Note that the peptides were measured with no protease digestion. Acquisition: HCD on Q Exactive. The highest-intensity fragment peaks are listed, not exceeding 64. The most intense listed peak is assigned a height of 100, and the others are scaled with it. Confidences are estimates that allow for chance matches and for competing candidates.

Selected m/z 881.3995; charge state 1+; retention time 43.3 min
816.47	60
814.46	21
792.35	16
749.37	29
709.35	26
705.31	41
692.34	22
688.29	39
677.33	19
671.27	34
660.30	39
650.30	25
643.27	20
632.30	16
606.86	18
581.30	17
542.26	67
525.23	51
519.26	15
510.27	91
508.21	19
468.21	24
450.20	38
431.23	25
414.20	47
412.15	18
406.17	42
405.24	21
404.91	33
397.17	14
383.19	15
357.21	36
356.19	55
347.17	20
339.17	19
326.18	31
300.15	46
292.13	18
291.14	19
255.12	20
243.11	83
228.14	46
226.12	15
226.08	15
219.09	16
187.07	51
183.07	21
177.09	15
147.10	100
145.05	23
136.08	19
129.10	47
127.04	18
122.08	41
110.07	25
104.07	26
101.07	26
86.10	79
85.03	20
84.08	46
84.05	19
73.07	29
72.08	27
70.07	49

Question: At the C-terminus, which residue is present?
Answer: Alanine (A).

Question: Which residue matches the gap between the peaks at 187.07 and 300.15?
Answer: The gap amounts to 113.08; the matching residue is leucine or isoleucine (L/I) at residue mass 113.08.

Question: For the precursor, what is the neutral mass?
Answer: 880.392 Da, from (m/z − 1.00728) × 1.

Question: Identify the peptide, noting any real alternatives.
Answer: {"GELNQYSA": "very high, 99%"}

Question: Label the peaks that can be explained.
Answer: 84.05 (E-H2O immonium); 86.10 (L/I immonium); 101.07 (Q immonium); 136.08 (Y immonium); 177.09 (y(2)); 187.07 (b(2)); 300.15 (b(3)); 356.19 (internal-LNQ); 397.17 (b(4)-NH3); 406.17 (internal-NQY); 414.20 (b(4)); 450.20 (y(4)-H2O); 468.21 (y(4)); 519.26 (internal-LNQY); 525.23 (b(5)-NH3); 542.26 (b(5)); 677.33 (y(6)-H2O); 688.29 (b(6)-NH3); 705.31 (b(6)); 792.35 (b(7))
Probable co-eluting peptide: GELAPSHGL [z=1] - 326.18 (y(3)); 510.27 (y(5)); 581.30 (y(6)); 692.34 (b(7))